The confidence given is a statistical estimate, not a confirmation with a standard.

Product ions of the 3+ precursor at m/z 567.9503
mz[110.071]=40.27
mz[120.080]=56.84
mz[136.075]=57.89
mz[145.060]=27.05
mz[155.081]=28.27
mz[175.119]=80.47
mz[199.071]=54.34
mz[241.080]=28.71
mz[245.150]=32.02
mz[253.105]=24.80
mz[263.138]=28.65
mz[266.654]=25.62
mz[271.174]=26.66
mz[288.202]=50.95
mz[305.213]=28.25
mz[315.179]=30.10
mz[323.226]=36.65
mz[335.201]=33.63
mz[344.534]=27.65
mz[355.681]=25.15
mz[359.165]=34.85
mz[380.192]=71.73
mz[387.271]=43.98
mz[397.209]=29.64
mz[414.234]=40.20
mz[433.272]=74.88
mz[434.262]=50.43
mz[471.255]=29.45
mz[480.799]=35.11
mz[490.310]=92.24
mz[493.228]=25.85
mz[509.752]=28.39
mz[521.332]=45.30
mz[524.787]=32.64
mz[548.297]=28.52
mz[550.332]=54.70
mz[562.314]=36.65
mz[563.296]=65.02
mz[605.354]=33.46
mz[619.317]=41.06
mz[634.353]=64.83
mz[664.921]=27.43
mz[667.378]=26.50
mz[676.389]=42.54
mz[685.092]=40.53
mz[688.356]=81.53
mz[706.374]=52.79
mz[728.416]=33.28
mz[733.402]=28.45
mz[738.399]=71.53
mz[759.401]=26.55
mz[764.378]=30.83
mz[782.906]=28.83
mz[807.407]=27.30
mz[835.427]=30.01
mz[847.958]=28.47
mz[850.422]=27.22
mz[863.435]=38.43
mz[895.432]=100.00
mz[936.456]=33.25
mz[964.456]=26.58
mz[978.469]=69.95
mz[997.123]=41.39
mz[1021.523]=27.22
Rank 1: [TMTpro]-QEGSEEGMYVLR
Chance of being right: 0.99
Not ruled out: n/a
Mods: a TMTpro tag on the N-terminus
Formula: C66[13C]7H117N17[15N]2O25S
Species: Homo sapiens
Order not fixed by the main ion series: G3-S4, G7-M8
Fragment matches:
136.075 imm Y
175.119 y1
271.174 y2-NH3
288.202 y2
305.213 whole tag
387.271 y3
433.272 b1
550.332 y4
562.314 b2
688.356 b4-H2O
706.374 b4
738.399 y6
835.427 b5
850.422 y7-NH3
936.456 a6
964.456 b6
978.469 y8-H2O

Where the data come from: The sample material stems from Homo sapiens. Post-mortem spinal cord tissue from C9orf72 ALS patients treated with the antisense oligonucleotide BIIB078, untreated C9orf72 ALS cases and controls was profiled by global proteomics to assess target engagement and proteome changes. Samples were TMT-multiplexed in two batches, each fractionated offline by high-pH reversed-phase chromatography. Sample details: run type: fraction series; material: spinal cord tissue; extract: high-pH reversed-phase peptide fraction; fraction: 43. Digestion of the proteins employed trypsin. Instrument: Orbitrap Astral; fragmentation: HCD.